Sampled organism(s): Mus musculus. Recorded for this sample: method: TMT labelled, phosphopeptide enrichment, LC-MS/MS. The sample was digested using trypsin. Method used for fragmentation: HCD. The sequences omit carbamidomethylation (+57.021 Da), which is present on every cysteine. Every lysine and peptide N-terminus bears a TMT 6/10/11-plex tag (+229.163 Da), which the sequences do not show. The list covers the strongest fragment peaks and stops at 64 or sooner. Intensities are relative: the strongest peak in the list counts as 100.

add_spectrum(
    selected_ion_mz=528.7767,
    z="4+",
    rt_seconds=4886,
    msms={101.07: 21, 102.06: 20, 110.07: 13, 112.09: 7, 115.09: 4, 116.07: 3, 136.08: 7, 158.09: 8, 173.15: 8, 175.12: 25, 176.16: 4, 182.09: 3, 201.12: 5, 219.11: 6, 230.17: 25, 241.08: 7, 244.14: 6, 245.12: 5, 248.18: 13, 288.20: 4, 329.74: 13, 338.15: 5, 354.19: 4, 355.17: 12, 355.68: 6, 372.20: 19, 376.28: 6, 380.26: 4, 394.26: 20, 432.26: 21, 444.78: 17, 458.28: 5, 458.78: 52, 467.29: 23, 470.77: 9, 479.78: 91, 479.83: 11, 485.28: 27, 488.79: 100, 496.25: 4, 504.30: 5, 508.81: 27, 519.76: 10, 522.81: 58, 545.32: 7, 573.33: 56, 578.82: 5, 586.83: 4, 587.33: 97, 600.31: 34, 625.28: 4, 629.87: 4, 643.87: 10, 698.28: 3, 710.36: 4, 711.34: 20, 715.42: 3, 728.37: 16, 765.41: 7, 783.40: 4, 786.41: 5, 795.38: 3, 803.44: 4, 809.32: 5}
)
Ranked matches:
- AKEEQELQDIQS[+79.9663]R - secure, 99%
Modified residues: phosphorylation on S12
Chemical formula: C80[13C]8H149N22[15N]2O33P
Theoretical neutral mass: 2111.0666 Da
Error: +5.3 ppm
Backbone bonds with an ion: 9 of 12
Protein match: Neuronal membrane glycoprotein M6-b (Gpm6b, P35803)
Residues: 307-319
Precursor neutral mass: 2111.078 Da
Assignments:
m/z 587.33: b6^2
m/z 522.81: b5^2
m/z 458.78: b4^2
m/z 600.31: y5-H3PO4
m/z 485.28: y4-H3PO4
m/z 175.12: y1
m/z 230.17: tag ion
m/z 101.07: imm(Q)
m/z 102.06: imm(E)
m/z 394.26: b3^2
m/z 372.20: y3-H3PO4
m/z 728.37: y6-H3PO4
m/z 329.74: b2^2
m/z 643.87: b7^2
m/z 158.09: y1-NH3
m/z 765.41: b9^2
m/z 112.09: imm(R-NH3)
m/z 244.14: y2-H3PO4
m/z 809.32: y6-NH3
m/z 578.82: b6-NH3^2
m/z 698.28: y5